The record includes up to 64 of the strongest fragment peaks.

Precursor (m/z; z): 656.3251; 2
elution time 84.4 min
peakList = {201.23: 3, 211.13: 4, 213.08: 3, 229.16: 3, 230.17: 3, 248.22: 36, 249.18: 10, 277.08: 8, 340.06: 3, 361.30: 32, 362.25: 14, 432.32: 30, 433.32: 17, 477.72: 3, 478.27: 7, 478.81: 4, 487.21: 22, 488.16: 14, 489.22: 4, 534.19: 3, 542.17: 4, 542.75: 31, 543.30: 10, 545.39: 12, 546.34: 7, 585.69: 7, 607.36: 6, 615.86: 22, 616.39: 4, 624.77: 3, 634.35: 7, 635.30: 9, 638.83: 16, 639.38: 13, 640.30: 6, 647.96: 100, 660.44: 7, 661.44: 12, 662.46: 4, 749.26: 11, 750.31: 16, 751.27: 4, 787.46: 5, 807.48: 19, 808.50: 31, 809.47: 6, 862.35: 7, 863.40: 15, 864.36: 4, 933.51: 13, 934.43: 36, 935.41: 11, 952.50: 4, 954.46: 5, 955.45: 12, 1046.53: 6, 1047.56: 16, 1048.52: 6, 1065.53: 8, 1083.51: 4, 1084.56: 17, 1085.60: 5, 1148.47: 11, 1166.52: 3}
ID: EVEM(ox)FDLALTK (confidence 99%)
Modifications: oxidation on M4
Chemical formula: C58H94N12O20S
Calculated monoisotopic mass: 1310.6428 Da
Precursor mass error: -5.5 ppm
Intensity explained: 34%
Bond coverage: 8 of 10
Observed mass: 1310.636 Da
Order not shown by the fragments: E1-V2, T10-K11
Fragment annotation: 248.22 -> y2 | 361.30 -> y3 | 542.75 -> y9^2 | 432.32 -> y4 | 487.21 -> b4-18 | 807.48 -> y7 | 933.51 -> b8-18 | 545.39 -> y5 | 749.26 -> b6-18 | 1065.53 -> y9-18 | 862.35 -> b7-18 | 634.35 -> b5-18 | 660.44 -> y6 | 1046.53 -> b9-18 | 954.46 -> y8 | 1083.51 -> y9 | 211.13 -> b2-18 | 229.16 -> b2 | 201.23 -> a2 | 477.72 -> y8^2

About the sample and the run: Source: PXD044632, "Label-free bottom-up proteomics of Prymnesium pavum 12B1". Organism(s): Prymnesium parvum. Sample details: strain: 12B1; material: lyophilized cell pellet; extract: tryptic peptides (urea/SDS lysate). Protein digestion was performed with trypsin. Note that the data were acquired on Orbitrap Fusion with CID fragmentation. Fragment m/z values are accurate only to about 0.5.